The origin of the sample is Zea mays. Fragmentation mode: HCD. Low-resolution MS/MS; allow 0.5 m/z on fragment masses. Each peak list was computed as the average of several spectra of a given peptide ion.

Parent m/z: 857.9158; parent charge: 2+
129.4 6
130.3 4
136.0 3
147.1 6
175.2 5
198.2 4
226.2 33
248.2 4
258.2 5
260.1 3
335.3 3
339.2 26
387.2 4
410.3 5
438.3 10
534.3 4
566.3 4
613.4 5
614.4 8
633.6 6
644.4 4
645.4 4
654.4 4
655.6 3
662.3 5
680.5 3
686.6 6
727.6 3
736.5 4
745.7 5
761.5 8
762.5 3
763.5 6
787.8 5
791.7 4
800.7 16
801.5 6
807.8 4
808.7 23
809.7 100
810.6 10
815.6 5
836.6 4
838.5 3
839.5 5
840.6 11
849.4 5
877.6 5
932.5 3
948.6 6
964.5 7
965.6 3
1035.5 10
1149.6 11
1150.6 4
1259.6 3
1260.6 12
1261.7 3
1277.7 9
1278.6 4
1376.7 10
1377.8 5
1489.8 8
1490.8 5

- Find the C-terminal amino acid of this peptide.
  It is lysine (K).

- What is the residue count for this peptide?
  15 residues in total.

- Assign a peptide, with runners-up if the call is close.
  PQLVQNSANTQEEEK (confidence 0.99)

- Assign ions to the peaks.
  809.7 y14++, 226.2 b2+, 339.2 b3+, 800.7 y14-H2O++, 1260.6 y11-NH3+, 1149.6 y10+, 438.3 b4+, 1035.5 y9+, 1376.7 y12+, 1277.7 y11+, 1489.8 y13+, 147.1 y1+, 763.5 y6+, 948.6 y8+, 410.3 a4+, 877.6 y7+, 258.2 y2-H2O+, 1490.8 y13+ isotope, 662.3 y5+, 1377.8 y12+ isotope, 198.2 a2+, 534.3 y4+, 1278.6 y11+ isotope, 1150.6 y10+ isotope, 387.2 y3-H2O+, 644.4 y5-H2O+, 1261.7 y11-NH3+ isotope, 838.5 b8+, 1259.6 y11-H2O+, 680.5 b6+

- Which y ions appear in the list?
  y1, y4, y5, y6, y7, y8, y9, y10, y11, y12, y13 and y14.